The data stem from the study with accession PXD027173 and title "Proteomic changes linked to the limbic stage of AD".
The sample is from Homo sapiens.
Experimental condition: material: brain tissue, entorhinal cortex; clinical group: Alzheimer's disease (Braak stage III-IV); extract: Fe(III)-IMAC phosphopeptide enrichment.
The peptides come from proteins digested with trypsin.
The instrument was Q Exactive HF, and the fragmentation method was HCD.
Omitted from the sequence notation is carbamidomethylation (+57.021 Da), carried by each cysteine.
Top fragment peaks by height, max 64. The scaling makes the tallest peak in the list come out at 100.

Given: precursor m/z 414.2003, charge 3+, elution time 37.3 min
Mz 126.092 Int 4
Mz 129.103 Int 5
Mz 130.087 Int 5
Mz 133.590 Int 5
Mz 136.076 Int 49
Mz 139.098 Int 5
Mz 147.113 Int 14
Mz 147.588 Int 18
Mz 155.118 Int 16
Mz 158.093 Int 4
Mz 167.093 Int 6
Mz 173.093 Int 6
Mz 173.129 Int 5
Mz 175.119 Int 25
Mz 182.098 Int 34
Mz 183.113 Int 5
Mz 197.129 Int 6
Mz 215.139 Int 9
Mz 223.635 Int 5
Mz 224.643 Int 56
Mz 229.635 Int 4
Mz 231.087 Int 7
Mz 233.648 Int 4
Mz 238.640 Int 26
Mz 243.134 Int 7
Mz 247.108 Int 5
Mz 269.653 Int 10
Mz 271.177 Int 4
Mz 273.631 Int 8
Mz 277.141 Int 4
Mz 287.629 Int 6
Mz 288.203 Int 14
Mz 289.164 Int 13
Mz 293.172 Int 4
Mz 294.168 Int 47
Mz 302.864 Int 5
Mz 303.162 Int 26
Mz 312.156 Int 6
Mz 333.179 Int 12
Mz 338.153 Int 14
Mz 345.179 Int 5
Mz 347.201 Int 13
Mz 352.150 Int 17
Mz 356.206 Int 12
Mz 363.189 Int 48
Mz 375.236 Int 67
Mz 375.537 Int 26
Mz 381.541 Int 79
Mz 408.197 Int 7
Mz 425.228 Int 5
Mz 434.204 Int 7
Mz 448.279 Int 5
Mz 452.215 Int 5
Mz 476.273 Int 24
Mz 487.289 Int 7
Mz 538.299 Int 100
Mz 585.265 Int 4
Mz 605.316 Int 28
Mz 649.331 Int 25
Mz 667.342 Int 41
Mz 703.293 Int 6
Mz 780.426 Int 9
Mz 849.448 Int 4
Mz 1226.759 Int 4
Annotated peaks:
Y immonium 136.076
b2(2+) 147.588
y1-NH3 158.093
y1 175.119
b3-H3PO4(2+) 182.098
internal LE-CO 215.139
b3(2+) 231.087
b4-H3PO4(2+) 238.640
internal LE 243.134
y4(2+) 269.653
y2-NH3 271.177
b2-NH3 277.141
b4(2+) 287.629
y2 288.203
b2 294.168
b5-H3PO4(2+) 303.162
b5(2+) 352.150
b3-H3PO4 363.189
y3 375.236
parent-H3PO4(3+) 381.541
parent-H2O(3+) 408.197
y7-H3PO4(2+) 425.228
b4-H3PO4 476.273
y4 538.299
b5-H3PO4 605.316
y5-H2O 649.331
y5 667.342
b5 703.293
y6 780.426
y7-H3PO4 849.448
Assignment: RHS(+79.97)LEYSLR (prob. 99%)
Elemental formula: C50H82N17O18P; Cleavages seen: 7 of 8; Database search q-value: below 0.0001